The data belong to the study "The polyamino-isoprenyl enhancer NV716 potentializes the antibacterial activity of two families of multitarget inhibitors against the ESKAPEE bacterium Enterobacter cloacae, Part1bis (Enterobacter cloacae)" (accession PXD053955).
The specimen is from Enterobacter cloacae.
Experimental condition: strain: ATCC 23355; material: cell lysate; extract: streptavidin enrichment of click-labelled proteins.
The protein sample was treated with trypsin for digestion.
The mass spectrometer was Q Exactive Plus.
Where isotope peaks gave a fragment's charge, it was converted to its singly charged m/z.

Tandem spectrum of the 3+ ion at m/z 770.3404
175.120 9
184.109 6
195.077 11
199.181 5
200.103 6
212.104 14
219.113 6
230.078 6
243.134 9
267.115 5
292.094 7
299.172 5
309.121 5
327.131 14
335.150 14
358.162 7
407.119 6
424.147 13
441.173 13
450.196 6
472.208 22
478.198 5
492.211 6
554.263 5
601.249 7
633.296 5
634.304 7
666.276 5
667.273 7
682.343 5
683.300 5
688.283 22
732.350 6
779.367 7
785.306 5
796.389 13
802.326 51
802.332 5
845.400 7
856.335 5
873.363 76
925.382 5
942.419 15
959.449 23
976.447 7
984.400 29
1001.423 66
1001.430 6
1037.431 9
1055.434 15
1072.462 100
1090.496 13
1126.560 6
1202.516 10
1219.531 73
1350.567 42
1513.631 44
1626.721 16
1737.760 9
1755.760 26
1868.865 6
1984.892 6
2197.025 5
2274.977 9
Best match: NPNDIELYMFAQANSEHC[+57.0215]R [confident]
Modifications: carbamidomethylation on C18
Molecular formula: C97H145N29O33S2
Precursor mass error: -0.3 ppm
Matched intensity: 88%
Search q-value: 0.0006
Neutral mass: 2307.999 Da
Peak assignments: {"y9": 1072.46, "y7": 873.36, "y10": 1219.53, "y8": 1001.42, "y6": 802.33, "y12": 1513.63, "y11": 1350.57, "y8-17": 984.40, "y14": 1755.76, "b8": 959.45, "y3": 472.21, "y5": 688.28, "y13": 1626.72, "b8-17": 942.42, "y9-17": 1055.43, "y2": 335.15, "internal-PND": 327.13, "b2": 212.10, "b7": 796.39, "b4": 441.17, "b4-17": 424.15, "b9": 1090.50, "b2-17": 195.08, "y10-17": 1202.52, "y1": 175.12, "y14-18": 1737.76, "internal-IE": 243.13, "y4": 601.25, "y11-17^2": 667.27, "b7-17": 779.37, "internal-DIE": 358.16, "y15": 1868.87, "internal-AQ": 200.10, "internal-FA": 219.11, "a2": 184.11, "internal-ND": 230.08, "y8-18^2": 492.21, "b6": 683.30, "b3-17": 309.12, "y6-17": 785.31, "b6-17": 666.28, "y7-17": 856.34, "b5": 554.26, "internal-PNDIEL": 682.34}